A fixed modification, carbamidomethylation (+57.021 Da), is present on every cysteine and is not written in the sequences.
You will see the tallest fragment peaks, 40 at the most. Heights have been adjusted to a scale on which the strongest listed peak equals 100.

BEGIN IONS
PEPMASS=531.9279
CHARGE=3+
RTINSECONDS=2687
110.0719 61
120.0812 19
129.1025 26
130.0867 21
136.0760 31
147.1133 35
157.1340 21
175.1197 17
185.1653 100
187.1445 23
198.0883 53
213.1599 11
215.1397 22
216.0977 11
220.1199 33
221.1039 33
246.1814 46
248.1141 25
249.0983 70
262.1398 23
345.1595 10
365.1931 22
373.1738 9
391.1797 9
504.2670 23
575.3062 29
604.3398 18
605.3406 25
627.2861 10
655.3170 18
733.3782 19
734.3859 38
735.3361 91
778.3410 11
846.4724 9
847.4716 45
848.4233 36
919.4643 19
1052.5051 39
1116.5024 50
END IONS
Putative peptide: LVQHPNSYFM[Oxidation]DVK (99%)
Molecular formula: C72H108N18O21S
Theoretical neutral mass: 1592.7657 Da
Mass error: -2.4 ppm
Intensity explained: 40%
Protein match: 40S ribosomal protein S27 (RpS27, Q9VBU9)
Species: Drosophila melanogaster
Measured neutral mass: 1592.762 Da
Annotated peaks: 110.0719 is immonium H | 120.0812 is immonium F | 129.1025 is y1-H2O | 130.0867 is y1-NH3 | 136.0760 is immonium Y | 147.1133 is y1 | 185.1653 is a2 | 213.1599 is b2 | 246.1814 is y2 | 365.1931 is int VQH | 627.2861 is y10^2+ | 655.3170 is y5 | 1052.5051 is y9-CH4SO | 1116.5024 is y9

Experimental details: Sample: Drosophila melanogaster. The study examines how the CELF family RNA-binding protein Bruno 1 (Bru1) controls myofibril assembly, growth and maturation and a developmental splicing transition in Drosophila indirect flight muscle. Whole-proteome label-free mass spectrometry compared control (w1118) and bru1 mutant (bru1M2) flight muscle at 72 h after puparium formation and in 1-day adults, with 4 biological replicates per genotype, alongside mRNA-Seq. Recorded for this sample: material: flight muscle. Protein cleavage by trypsin. Instrument: Q Exactive HF (fragmentation by HCD).